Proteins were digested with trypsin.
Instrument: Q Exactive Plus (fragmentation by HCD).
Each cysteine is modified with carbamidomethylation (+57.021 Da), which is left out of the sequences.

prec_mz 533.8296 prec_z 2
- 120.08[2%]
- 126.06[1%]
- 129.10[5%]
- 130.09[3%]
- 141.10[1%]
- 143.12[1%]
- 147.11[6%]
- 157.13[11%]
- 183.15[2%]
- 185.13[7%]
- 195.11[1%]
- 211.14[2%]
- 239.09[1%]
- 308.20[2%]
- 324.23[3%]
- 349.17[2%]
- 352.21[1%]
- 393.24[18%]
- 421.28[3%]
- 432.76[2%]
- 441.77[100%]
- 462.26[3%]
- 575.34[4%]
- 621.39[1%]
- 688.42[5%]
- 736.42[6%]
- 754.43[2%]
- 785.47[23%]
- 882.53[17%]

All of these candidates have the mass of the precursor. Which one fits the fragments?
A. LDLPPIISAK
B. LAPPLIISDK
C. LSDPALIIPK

Candidate B. Counting the matched b and y ions gives 1 for A, 10 for B and 1 for C.

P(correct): 0.99
Fragment matches:
- y1 +K, 147.11
- y3 +SD, 349.17
- y4 +I, 462.26
- y5 +I, 575.34
- y6 +L, 688.42
- y7 +P, 785.47
- y7²⁺, 393.24
- y8 +P, 882.53
- y8²⁺, 441.77
- b2 +LA, 185.13
- y1-H2O, 129.10
- y1-NH3, 130.09
- y8-H2O²⁺, 432.76
- a2, 157.13
- int. PL-CO, 183.15
- int. PP, 195.11
- int. PL, 211.14
- int. PPL, 308.20
- int. PLI, 324.23
- int. PPLI, 421.28